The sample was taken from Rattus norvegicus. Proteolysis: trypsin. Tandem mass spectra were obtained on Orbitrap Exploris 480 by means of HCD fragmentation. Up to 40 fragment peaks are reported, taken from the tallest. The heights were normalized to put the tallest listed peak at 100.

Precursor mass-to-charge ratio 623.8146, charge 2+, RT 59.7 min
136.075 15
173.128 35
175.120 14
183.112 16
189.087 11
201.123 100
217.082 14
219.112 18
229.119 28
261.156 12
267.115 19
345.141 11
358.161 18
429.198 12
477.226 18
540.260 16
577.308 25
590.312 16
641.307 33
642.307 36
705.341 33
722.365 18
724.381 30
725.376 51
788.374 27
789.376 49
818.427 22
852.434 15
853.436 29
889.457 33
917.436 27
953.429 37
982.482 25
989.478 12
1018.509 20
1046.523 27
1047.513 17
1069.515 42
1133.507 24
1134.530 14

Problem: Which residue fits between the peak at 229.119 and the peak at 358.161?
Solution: A difference of 129.042 is observed; it matches glutamate (E), residue mass 129.043.

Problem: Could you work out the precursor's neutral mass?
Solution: Applying (m/z − 1.00728) × 2 yields 1245.615 Da.

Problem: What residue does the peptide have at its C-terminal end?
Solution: K, lysine.

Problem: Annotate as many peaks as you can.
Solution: 261.156 (y2 +NK); 477.226 (y4 +SE); 590.312 (y5 +L); 705.341 (y6 +D); 818.427 (y7 +L); 889.457 (y8 +A); 1018.509 (y9 +E); 229.119 (b2 +DL); 358.161 (b3 +E); 429.198 (b4 +A); 201.123 (a2)

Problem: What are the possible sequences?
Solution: DLEALDLSENK
Probability correct: 99%
Close rivals: none

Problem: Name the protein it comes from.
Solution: Tubulin-specific chaperone E (Tbce, Q5FVQ9), residues 180 to 190 (other genes whose proteins hold it: 1).

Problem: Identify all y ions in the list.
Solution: y2, y4, y5, y6, y7, y8 and y9.

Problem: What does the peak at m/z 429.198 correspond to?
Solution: The ion b4 accounts for m/z 429.198: the first 4 residues (DLEA), charge 1+.

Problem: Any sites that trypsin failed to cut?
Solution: None.